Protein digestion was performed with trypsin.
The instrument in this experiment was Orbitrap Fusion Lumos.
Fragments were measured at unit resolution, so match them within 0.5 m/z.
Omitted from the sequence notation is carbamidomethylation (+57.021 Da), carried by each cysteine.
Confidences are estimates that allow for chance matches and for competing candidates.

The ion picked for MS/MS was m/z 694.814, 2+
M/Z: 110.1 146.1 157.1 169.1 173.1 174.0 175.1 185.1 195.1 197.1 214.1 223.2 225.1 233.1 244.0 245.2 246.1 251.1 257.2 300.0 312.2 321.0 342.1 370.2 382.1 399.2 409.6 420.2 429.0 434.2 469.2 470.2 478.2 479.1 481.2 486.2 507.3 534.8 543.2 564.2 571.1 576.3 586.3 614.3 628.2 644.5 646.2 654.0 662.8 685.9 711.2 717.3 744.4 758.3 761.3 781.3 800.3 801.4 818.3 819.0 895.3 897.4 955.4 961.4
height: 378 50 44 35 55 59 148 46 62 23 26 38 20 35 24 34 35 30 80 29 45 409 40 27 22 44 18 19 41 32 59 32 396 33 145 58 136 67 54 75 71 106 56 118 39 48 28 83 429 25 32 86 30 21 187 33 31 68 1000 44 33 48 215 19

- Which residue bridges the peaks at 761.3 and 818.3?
  The gap equals 57.0 and corresponds to glycine (G), which has a residue mass of 57.0.

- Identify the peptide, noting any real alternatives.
  [Acetyl]-MM[Oxidation]IHGFQSSHR - 90% / [Acetyl]-M[Oxidation]MIHGFQSSHR - 5%
Localization is not certain.

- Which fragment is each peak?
  110.1	Imm-H
146.1	a1
157.1	y1-H2O
174.0	b1
175.1	y1
312.2	y2
321.0	b2
382.1	y3-NH3
399.2	y3
434.2	b3
478.2	y8^2
486.2	y4
534.8	y9^2
543.2	a4
571.1	b4
614.3	y5
628.2	b5
761.3	y6
800.3	y7-H2O
801.4	y7-NH3
818.3	y7
955.4	y8